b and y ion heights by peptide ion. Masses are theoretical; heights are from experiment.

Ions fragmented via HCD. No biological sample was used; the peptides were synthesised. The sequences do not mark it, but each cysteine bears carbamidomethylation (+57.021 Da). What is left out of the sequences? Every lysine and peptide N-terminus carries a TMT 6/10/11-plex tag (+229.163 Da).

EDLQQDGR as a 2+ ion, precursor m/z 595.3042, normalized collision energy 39
175.119, int 12 = y1
232.140, int 100 = y2
347.167, int 2 = y3
359.213, int 9 = b1
474.240, int 43 = b2
587.324, int 21 = b3
603.284, int 2 = y5
715.382, int 18 = b4
716.369, int 31 = y6
831.396, int 9 = y7
843.441, int 6 = b5
958.468, int 34 = b6

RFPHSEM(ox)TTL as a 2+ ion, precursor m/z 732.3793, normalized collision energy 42
132.102, int 4 = y1
233.150, int 14 = y2
386.271, int 34 = b1
427.745, int 27 = b5++
492.267, int 100 = b6++
533.340, int 10 = b2
565.784, int 12 = b7++
630.393, int 4 = b3
767.451, int 12 = b4
854.483, int 3 = b5
983.526, int 11 = b6

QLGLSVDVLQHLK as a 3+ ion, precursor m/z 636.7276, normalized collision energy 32
313.713, int 59 = y3++
358.229, int 10 = b1
376.276, int 78 = y1
377.742, int 11 = y4++
434.284, int 20 = y5++
471.313, int 9 = b2
483.819, int 38 = y6++
489.360, int 84 = y2
528.334, int 7 = b3
541.332, int 4 = y7++
590.866, int 2 = y8++
626.419, int 100 = y3
634.382, int 3 = y9++
641.418, int 29 = b4
710.411, int 35 = b11++
719.435, int 6 = y11++
728.450, int 21 = b5
754.477, int 39 = y4
766.954, int 16 = b12++
775.977, int 9 = y12++
827.519, int 10 = b6
867.561, int 17 = y5
942.546, int 94 = b7
966.630, int 2 = y6
1041.614, int 51 = b8
1081.657, int 4 = y7
1154.698, int 29 = b9
1282.757, int 29 = b10

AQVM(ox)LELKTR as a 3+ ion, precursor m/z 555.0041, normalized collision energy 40
175.119, int 67 = y1
276.167, int 11 = y2
301.207, int 47 = b1
317.216, int 5 = y3++
373.758, int 70 = y4++
429.266, int 97 = b2
438.279, int 9 = y5++
494.821, int 30 = y6++
528.334, int 100 = b3
633.424, int 5 = y3
675.370, int 20 = b4
681.902, int 6 = y9++
744.947, int 8 = b9++
746.509, int 12 = y4
875.551, int 11 = y5
917.496, int 5 = b6
988.635, int 9 = y6

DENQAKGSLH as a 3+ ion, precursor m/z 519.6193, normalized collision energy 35
156.077, int 100 = y1
269.161, int 6 = y2
345.197, int 10 = b1
385.740, int 2 = y5++
413.214, int 4 = y4
474.240, int 4 = b2
485.288, int 2 = y7++
542.309, int 2 = y8++
572.822, int 11 = b6++
588.283, int 5 = b3
601.333, int 8 = b7++
644.849, int 47 = b8++
701.391, int 33 = b9++
716.341, int 4 = b4

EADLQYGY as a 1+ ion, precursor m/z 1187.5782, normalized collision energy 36
359.213, int 19 = b1
430.250, int 9 = b2
545.277, int 100 = b3
658.361, int 19 = b4
786.419, int 21 = b5
949.483, int 2 = b6
1006.504, int 2 = b7

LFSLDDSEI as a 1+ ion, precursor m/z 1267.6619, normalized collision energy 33
343.254, int 82 = b1
490.323, int 68 = b2
577.355, int 77 = b3
690.439, int 28 = b4
805.466, int 84 = b5
920.493, int 100 = b6
1007.525, int 24 = b7
1136.567, int 37 = b8

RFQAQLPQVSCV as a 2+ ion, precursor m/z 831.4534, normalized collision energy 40
118.086, int 2 = y1
278.117, int 44 = y2
365.149, int 9 = y3
386.271, int 19 = b1
464.217, int 2 = y4
487.293, int 77 = b6++
533.340, int 7 = b2
535.819, int 53 = b7++
599.848, int 100 = b8++
649.383, int 9 = b9++
661.398, int 12 = b3
689.329, int 9 = y6
692.899, int 5 = b10++
732.435, int 29 = b4
860.494, int 91 = b5
973.578, int 64 = b6
1070.631, int 6 = b7
1198.689, int 34 = b8
1297.758, int 2 = b9
1384.790, int 1 = b10

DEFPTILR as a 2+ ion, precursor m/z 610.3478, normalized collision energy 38
175.119, int 100 = y1
288.203, int 8 = y2
345.197, int 36 = b1
401.287, int 5 = y3
474.240, int 47 = b2
502.335, int 3 = y4
599.388, int 26 = y5
621.308, int 79 = b3
718.361, int 5 = b4
746.456, int 34 = y6
819.409, int 60 = b5
875.499, int 43 = y7
932.493, int 27 = b6
1045.577, int 12 = b7

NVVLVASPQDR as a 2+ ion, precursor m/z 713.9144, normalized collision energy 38
175.119, int 100 = y1
290.146, int 5 = y2
344.213, int 92 = b1
418.204, int 1 = y3
443.282, int 67 = b2
515.257, int 19 = y4
542.350, int 62 = b3
602.289, int 11 = y5
655.434, int 54 = b4
673.326, int 18 = y6
754.502, int 27 = b5
772.395, int 16 = y7
825.540, int 19 = b6
885.479, int 22 = y8
912.572, int 11 = b7
984.547, int 22 = y9
1083.616, int 10 = y10

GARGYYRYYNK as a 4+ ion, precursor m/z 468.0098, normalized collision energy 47
257.669, int 41 = b3++
286.179, int 25 = b4++
287.192, int 64 = b1
351.865, int 18 = b7+++
358.229, int 58 = b2
367.711, int 42 = b5++
376.276, int 98 = y1
449.243, int 33 = b6++
490.319, int 100 = y2
504.603, int 19 = y9+++
568.309, int 14 = y6++
649.840, int 5 = y7++
653.382, int 33 = y3
678.351, int 19 = y8++
816.445, int 13 = y4
897.478, int 14 = b6

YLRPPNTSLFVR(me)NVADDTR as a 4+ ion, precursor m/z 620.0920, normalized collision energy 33
175.119, int 6 = y1
276.167, int 86 = y2
331.713, int 2 = b3++
391.194, int 5 = y3
393.234, int 8 = b1
485.787, int 2 = b6++
506.318, int 8 = b2
536.311, int 4 = b7++
563.333, int 3 = b12+++
577.258, int 2 = y5
579.827, int 3 = b8++
605.983, int 1 = y16+++
636.369, int 2 = b9++
658.049, int 3 = b15+++
660.357, int 2 = y11++
662.419, int 2 = b3
695.711, int 3 = y18+++
696.391, int 10 = b16+++
703.873, int 4 = y12++
709.903, int 2 = b10++
734.734, int 100 = b17+++
754.397, int 6 = y13++
759.438, int 1 = b11++
768.416, int 2 = b18+++
790.369, int 2 = y7
859.945, int 4 = y15++
908.471, int 5 = y16++